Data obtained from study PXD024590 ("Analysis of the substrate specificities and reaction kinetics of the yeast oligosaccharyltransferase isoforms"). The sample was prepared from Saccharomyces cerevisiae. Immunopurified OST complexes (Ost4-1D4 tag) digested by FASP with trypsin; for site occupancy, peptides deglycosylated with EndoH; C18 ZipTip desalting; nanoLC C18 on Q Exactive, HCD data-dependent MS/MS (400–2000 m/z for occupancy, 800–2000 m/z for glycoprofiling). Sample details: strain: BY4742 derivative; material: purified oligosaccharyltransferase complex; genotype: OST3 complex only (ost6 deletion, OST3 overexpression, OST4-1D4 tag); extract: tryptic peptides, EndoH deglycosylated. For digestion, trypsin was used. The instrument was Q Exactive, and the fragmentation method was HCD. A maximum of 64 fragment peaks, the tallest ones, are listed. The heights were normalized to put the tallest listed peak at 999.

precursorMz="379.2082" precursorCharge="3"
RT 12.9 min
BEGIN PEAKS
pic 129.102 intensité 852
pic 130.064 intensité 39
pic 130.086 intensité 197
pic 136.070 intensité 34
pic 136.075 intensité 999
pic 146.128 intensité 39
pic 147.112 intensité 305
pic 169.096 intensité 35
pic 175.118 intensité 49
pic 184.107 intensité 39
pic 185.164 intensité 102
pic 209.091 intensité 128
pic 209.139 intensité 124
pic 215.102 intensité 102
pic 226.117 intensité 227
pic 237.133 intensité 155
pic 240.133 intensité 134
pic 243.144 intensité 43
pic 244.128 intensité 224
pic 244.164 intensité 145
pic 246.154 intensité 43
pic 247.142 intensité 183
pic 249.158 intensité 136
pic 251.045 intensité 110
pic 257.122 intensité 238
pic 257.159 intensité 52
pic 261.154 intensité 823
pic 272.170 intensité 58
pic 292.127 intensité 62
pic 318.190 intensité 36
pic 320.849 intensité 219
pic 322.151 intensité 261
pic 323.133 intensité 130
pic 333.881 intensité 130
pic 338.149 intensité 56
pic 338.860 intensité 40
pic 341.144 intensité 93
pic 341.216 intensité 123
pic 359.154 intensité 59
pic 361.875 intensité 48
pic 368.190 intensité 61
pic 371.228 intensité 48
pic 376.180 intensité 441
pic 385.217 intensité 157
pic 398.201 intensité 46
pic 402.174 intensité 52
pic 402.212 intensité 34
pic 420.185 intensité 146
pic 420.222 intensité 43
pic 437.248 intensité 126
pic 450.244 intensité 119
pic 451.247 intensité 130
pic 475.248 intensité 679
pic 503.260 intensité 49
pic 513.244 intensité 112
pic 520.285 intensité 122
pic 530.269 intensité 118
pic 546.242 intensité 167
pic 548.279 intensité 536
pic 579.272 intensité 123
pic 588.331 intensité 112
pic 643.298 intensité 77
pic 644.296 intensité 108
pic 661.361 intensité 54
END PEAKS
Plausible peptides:
1. KQGAYIVDNK | very strong, 99%
Modified residues: none | Elemental formula: C50H82N14O16 | Precursor mass error: -0.5 ppm | Species: Saccharomyces cerevisiae | Observed mass: 1134.603 Da | Order taken from the database: K1-Q2, G3-A4
Marked peaks: 147.112 y1 +K | 261.154 y2 +N | 376.180 y3 +D | 475.248 y4 +V | 588.331 y5 +I | 257.159 b2 +KQ | 385.217 b4 +GA | 548.279 b5 +Y | 661.361 b6 +I | 129.102 y1-H2O | 130.086 y1-NH3 | 243.144 y2-H2O | 244.128 y2-NH3 | 359.154 y3-NH3 | 240.133 b2-NH3 | 368.190 b4-NH3 | 184.107 b4-H2O 2+ | 530.269 b5-H2O | 520.285 a5 | 215.102 int VD | 257.122 int QGA | 292.127 int GAY | 420.185 int QGAY | 136.075 imm. Y